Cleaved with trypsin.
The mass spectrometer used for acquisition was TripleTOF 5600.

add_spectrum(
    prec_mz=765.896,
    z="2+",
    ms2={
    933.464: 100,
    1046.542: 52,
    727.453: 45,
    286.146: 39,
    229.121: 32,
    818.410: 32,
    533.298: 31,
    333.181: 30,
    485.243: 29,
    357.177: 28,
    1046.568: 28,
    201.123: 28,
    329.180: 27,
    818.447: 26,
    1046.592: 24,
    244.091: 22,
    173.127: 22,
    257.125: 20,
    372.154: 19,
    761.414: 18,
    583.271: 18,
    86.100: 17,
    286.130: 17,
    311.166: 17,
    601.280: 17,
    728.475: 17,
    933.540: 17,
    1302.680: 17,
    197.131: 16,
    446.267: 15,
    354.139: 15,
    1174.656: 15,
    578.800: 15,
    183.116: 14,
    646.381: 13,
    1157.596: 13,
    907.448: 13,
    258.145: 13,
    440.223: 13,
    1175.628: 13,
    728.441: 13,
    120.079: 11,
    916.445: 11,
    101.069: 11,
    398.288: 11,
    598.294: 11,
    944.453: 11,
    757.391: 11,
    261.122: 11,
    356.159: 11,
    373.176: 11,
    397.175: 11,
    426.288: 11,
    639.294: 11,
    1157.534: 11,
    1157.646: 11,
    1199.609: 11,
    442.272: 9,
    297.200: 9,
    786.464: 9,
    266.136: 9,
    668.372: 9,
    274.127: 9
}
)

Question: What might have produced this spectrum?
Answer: LDGAQLDGDLSLADK [99%]

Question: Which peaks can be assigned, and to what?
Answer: 933.464 (y9) | 1046.542 (y10) | 286.146 (b3) | 229.121 (b2) | 533.298 (y5) | 333.181 (y3) | 485.243 (b5) | 357.177 (b4) | 201.123 (a2) | 818.447 (y8) | 372.154 (internal DGAQ) | 761.414 (y7) | 86.100 (imm(L/I)) | 1302.680 (y13) | 446.267 (y4) | 578.800 (y11-H2O^2) | 646.381 (y6) | 1157.596 (y11-NH3) | 258.145 (a3) | 916.445 (y9-NH3) | 757.391 (precursor-NH3^2) | 373.176 (internal GDLS)

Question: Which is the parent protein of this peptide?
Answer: Protein AHNAK2 (AHNAK2, Q8IVF2), residues 1305 to 1319.